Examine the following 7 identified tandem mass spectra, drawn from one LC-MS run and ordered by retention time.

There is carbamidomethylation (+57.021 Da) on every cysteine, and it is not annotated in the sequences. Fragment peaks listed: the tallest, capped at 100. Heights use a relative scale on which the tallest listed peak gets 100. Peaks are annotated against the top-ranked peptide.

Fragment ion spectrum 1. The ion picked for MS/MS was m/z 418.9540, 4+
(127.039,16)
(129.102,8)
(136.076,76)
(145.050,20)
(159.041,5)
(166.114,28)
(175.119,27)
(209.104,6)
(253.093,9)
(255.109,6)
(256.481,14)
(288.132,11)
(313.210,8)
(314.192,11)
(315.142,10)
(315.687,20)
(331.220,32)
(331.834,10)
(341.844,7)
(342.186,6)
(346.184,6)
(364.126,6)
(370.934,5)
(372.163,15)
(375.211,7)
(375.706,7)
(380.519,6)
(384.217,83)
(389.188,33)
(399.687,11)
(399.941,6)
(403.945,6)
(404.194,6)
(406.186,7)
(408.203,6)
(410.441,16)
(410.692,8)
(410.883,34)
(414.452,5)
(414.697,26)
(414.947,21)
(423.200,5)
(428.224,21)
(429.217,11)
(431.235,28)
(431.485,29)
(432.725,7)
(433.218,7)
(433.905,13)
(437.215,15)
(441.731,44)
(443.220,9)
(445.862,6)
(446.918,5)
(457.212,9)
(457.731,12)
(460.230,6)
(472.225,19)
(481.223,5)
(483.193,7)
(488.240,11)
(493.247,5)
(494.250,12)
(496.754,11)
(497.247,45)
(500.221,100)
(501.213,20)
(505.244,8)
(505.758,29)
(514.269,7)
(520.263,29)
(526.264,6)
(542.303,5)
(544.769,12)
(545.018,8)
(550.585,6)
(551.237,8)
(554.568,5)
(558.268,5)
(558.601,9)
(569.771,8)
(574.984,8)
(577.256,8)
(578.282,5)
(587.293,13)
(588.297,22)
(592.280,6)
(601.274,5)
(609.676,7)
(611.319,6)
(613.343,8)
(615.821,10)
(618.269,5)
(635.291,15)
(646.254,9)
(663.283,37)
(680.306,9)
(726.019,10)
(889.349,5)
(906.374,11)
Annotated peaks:
500.221 → b4
384.217 → y6++
136.076 → imm. Y
497.247 → y8-NH3++
441.731 → y7++
663.283 → b5
331.220 → y2
505.758 → y8++
166.114 → y2++
175.119 → y1
414.697 → precursor-NH3++++
414.947 → precursor-NH3++++ isotope
315.687 → y5++
472.225 → a4
437.215 → DHAI internal
372.163 → b3
635.291 → a5
256.481 → y6+++
587.293 → y9++
314.192 → y2-NH3
906.374 → b7
429.217 → y3-NH3
496.754 → y8-H2O++
315.142 → b2
253.093 → DH internal
646.254 → b5-NH3
558.601 → precursor+++ isotope
613.343 → y5-NH3
313.210 → y2-H2O
375.706 → y6-NH3++
432.725 → y7-H2O++
433.218 → y7-NH3++
483.193 → b4-NH3
375.211 → y6-H2O++
342.186 → RGQ internal
209.104 → HA internal
889.349 → b7-NH3
578.282 → y9-H2O++
542.303 → y4-NH3
159.041 → b1
558.268 → precursor+++
414.452 → precursor-H2O++++
Likeliest peptide: (carb)-DRGQYQDHAIDRR - 99%
PTMs: carbamylation on the N-terminus; Taxon: Homo sapiens

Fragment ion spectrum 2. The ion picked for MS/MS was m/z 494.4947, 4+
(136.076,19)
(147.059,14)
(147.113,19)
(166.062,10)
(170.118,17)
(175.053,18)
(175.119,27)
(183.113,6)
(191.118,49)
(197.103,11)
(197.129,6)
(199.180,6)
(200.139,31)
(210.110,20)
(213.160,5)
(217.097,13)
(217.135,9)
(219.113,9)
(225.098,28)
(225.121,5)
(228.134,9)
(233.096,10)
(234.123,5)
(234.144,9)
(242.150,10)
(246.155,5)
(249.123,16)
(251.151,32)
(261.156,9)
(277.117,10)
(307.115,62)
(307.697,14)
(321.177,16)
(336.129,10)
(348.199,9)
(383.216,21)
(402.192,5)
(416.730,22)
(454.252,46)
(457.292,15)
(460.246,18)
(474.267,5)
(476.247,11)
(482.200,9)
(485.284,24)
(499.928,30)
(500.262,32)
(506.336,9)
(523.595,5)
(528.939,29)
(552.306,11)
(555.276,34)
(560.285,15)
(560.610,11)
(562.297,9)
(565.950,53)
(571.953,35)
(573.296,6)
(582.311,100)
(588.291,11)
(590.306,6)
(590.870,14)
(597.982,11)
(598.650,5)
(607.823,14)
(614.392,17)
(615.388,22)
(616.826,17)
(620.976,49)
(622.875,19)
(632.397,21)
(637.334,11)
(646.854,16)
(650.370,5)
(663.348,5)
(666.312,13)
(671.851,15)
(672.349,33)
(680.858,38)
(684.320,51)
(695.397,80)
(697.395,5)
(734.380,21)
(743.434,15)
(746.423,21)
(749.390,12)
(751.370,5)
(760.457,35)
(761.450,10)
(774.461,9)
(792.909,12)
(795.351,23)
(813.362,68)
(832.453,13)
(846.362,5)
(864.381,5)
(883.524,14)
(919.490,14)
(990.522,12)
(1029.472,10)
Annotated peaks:
582.311 → y5
695.397 → y6
620.976 → y16+++
454.252 → y4
680.858 → y12++
571.953 → y15+++
672.349 → y12-NH3++
500.262 → y13+++ isotope
499.928 → y13+++
528.939 → y14+++
175.119 → y1
416.730 → y7++
383.216 → y3
460.246 → y8++
616.826 → y11++
671.851 → y12-H2O++
919.490 → y8
607.823 → y11-H2O++
832.453 → y7
990.522 → y9
792.909 → y14++
749.390 → y13++
552.306 → y10++
219.113 → y4-NH3++
482.200 → ESHQ internal
348.199 → y6++
246.155 → y2
234.123 → a2
Likeliest peptide: (carb)-AFESHQELASHLQAHAR - 99%
PTMs: carbamylation on the N-terminus; Taxon: Homo sapiens

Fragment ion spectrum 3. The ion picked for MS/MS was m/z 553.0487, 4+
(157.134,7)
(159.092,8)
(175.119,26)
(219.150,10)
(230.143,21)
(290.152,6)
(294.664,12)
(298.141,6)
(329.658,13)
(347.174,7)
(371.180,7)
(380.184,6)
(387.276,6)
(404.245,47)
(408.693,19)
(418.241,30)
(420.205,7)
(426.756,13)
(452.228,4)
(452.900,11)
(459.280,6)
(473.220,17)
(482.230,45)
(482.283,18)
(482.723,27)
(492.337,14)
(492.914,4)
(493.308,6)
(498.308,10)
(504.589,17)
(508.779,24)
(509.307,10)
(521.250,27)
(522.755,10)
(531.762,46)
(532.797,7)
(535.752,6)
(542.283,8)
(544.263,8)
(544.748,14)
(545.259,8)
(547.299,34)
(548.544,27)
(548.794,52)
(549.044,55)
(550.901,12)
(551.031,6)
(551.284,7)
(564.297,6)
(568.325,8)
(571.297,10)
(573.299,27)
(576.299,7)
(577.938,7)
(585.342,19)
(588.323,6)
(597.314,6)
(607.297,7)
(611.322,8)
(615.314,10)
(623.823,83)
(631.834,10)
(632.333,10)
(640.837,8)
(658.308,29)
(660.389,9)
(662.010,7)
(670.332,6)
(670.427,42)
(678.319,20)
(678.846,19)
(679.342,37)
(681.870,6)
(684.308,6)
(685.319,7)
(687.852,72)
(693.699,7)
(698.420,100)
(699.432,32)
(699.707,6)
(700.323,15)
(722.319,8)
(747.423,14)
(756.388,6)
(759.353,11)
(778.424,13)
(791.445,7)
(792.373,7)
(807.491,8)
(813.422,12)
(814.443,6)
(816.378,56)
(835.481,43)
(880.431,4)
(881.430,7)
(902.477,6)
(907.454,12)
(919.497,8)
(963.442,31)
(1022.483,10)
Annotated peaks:
698.420 → b6
623.823 → y10++
687.852 → y11++
549.044 → precursor-NH3++++ isotope
548.794 → precursor-NH3++++
835.481 → b7
670.427 → a6
679.342 → y11-NH3++
418.241 → b7++
548.544 → precursor-H2O++++
573.299 → y9++
175.119 → y1
508.779 → y8++
230.143 → y3++
585.342 → b5
678.846 → y11-H2O++
504.589 → y12+++
294.664 → y4++
813.422 → y6-NH3
615.314 → y10-NH3++
632.333 → b11-H2O++ isotope
498.308 → b4
631.834 → b11-H2O++
571.297 → y14+++
542.283 → y13+++
640.837 → b11++
532.797 → b9++
597.314 → b10++
756.388 → y12++
564.297 → y9-H2O++
588.323 → y4
459.280 → y3
Likeliest peptide: ILRDSLHQTESVLEEQRR - 99%
PTMs: none; Taxon: Homo sapiens

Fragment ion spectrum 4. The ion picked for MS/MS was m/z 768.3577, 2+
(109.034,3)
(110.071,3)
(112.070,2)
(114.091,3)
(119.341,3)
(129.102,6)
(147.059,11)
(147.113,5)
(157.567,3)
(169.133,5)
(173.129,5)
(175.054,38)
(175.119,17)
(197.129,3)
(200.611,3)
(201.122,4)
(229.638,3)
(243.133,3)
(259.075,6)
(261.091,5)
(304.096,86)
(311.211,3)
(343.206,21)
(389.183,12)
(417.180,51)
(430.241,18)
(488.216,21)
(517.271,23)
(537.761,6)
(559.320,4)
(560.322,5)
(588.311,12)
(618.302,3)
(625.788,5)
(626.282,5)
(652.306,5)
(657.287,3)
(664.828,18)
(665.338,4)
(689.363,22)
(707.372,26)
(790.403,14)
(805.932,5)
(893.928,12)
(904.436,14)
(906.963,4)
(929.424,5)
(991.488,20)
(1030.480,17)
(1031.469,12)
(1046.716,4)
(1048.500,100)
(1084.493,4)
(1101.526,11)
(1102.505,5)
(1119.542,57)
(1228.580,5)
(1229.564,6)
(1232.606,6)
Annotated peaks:
1048.500 → y11
304.096 → b2
1119.542 → y12
417.180 → b3
175.054 → b1
517.271 → y5
689.363 → y7
343.206 → y3
488.216 → b4
991.488 → y10
430.241 → y4
175.119 → y1
1030.480 → y11-H2O
904.436 → y9
790.403 → y8
588.311 → y6
1031.469 → y11-NH3
389.183 → a3
1101.526 → y12-H2O
147.059 → a1
1232.606 → y13
1102.505 → y12-NH3
243.133 → EL internal
Likeliest peptide: (carb)-MELAGSNTTASSPAR - 99%
PTMs: carbamylation on the N-terminus; Taxon: Homo sapiens

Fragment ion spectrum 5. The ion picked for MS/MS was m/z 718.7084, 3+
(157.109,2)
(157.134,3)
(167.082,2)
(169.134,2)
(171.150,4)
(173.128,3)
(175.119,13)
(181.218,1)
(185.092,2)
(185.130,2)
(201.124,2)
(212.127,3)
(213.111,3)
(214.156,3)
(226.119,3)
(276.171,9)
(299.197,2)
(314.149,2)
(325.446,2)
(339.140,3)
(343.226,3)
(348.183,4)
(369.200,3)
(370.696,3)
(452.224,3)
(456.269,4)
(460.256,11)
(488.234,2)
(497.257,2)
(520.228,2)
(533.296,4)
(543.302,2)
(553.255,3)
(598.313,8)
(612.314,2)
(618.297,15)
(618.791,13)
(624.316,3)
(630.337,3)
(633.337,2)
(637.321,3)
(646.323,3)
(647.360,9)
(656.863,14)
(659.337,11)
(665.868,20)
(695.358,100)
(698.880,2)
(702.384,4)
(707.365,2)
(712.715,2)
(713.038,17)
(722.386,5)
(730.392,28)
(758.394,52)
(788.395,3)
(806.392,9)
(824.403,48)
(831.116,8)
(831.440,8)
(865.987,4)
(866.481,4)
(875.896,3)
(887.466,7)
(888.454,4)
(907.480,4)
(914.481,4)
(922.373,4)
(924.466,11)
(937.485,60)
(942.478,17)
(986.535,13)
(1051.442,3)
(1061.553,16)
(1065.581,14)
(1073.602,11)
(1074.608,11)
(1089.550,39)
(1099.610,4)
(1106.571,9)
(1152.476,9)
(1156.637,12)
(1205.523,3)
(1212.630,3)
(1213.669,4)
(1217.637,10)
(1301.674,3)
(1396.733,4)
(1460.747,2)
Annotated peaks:
695.358 → y6
937.485 → y8
758.394 → b6
824.403 → y7
1089.550 → b9
730.392 → b12++
665.868 → b11++
713.038 → precursor-NH3+++
942.478 → b8
1061.553 → a9
656.863 → b11-H2O++
1065.581 → y9
175.119 → y1
924.466 → b8-H2O
460.256 → PSFK internal
1217.637 → b10
806.392 → y7-H2O
276.171 → FK internal
598.313 → y5
702.384 → PSFKLE internal
456.269 → b3
533.296 → y9++
1396.733 → y12
914.481 → a8
348.183 → y6++
370.696 → b6-H2O++
630.337 → b5
226.119 → QP internal
369.200 → y3
173.128 → LS-CO internal
712.715 → precursor-H2O+++
157.109 → y1-H2O
167.082 → PS-H2O internal
185.092 → PS internal
497.257 → y4
543.302 → b4
201.124 → LS internal
Likeliest peptide: RWLSSQPSFKLEPTQGHR - 90%
PTMs: none; Taxon: Homo sapiens

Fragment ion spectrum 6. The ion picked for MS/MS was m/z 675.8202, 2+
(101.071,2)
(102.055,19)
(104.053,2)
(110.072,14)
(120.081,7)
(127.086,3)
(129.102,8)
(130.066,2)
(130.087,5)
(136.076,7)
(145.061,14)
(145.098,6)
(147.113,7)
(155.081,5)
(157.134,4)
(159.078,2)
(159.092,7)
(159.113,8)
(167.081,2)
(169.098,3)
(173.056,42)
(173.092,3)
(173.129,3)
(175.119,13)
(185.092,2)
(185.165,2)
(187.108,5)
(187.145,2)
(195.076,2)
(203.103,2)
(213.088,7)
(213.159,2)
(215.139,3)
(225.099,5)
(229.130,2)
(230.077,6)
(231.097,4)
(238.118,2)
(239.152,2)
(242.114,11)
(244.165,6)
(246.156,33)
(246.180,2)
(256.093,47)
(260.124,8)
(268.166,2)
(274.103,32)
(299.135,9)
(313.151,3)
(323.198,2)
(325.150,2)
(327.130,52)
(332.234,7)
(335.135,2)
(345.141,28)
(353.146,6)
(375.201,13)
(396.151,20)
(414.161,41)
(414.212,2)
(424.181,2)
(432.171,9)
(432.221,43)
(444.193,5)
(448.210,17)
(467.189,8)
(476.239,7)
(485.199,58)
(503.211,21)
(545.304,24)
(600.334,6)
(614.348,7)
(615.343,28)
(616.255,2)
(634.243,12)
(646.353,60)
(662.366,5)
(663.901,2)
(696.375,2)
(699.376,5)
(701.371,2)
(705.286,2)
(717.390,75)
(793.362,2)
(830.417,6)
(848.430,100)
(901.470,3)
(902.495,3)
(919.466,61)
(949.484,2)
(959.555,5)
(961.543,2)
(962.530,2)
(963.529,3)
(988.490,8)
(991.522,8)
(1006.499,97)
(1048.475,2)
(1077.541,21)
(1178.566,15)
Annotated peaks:
848.430 → y8
1006.499 → y10
717.390 → y7
919.466 → y9
646.353 → y6
485.199 → b5-H2O
327.130 → b3-H2O
256.093 → b2-H2O
432.221 → y4
173.056 → b1
414.161 → b4-H2O
246.156 → y2
274.103 → b2
345.141 → b3
545.304 → y5
1077.541 → y11
503.211 → b5
102.055 → imm. E
145.061 → a1
375.201 → y3
175.119 → y1
634.243 → b6
242.114 → TAS-H2O internal
432.171 → b4
988.490 → y10-H2O
260.124 → TAS internal
830.417 → y8-H2O
145.098 → TA-CO internal
699.376 → y7-H2O
155.081 → TA-H2O internal
173.092 → TA internal
215.139 → TL internal
229.130 → y2-NH3
159.078 → AS internal
104.053 → imm. M
705.286 → b7
414.212 → y4-H2O
187.145 → TL-CO internal
Likeliest peptide: (carb)-ETASAMATLGEAR - 99%
PTMs: carbamylation on the N-terminus; Taxon: Homo sapiens

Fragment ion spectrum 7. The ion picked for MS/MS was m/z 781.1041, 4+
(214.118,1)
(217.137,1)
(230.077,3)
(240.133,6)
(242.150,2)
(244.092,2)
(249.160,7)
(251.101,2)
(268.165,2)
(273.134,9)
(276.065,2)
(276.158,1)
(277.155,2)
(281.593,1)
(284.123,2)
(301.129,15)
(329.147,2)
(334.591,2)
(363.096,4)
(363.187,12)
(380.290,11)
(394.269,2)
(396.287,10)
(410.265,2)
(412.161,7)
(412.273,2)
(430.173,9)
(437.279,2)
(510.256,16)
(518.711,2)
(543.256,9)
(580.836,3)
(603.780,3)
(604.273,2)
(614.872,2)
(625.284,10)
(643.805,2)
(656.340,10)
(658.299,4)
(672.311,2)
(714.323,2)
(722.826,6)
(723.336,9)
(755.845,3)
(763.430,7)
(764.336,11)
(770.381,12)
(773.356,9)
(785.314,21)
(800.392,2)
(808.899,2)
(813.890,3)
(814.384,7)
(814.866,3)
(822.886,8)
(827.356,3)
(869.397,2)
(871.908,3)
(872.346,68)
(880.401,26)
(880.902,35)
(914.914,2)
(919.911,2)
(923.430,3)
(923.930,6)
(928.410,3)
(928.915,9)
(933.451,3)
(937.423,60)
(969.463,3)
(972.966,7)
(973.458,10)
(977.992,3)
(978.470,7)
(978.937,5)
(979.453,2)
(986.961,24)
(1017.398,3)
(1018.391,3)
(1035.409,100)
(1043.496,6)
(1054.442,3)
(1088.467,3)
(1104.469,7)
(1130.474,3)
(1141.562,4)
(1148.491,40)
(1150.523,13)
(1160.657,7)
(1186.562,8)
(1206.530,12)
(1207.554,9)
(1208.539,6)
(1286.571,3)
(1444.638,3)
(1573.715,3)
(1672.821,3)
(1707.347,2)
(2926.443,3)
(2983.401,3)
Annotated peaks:
1035.409 → y8
872.346 → y7
937.423 → b16++
1148.491 → y9
880.902 → b15++ isotope
880.401 → b15++
986.961 → b17++
785.314 → y6
510.256 → y4
301.129 → b2
363.187 → y3
770.381 → b6
764.336 → b13-H2O++
656.340 → b5
625.284 → y5
273.134 → a2
543.256 → b4
773.356 → b13++
928.915 → b16-NH3++
430.173 → b3
822.886 → b14++
814.384 → b14-NH3++
412.161 → b3-H2O
249.160 → LY-CO internal
722.826 → b12++
1043.496 → b18++
658.299 → b17+++
363.096 → SCD internal
1286.571 → b10
928.410 → b16-H2O++
813.890 → b14-H2O++
1444.638 → b12
230.077 → DN internal
1018.391 → y8-NH3
933.451 → b7
1130.474 → y9-H2O
1017.398 → y8-H2O
672.311 → b11++
276.065 → CD internal
329.147 → VDN internal
251.101 → YS internal
714.323 → b12-NH3++
277.155 → LY internal
276.158 → y2
214.118 → NV internal
Likeliest peptide: HYELLNYSEHGTTVDNVLYSCDFSEK as its M+1 isotope - 90%
PTMs: only the fixed ones; Taxon: Homo sapiens

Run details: This sample is of Homo sapiens origin. Recorded for this sample: strain: U2OS; treatment: hydroxyurea; time: 24 h; extract: His10-SUMO-2 conjugate purification (denaturing). Enzyme used for proteolysis: trypsin. Fragmentation used: HCD.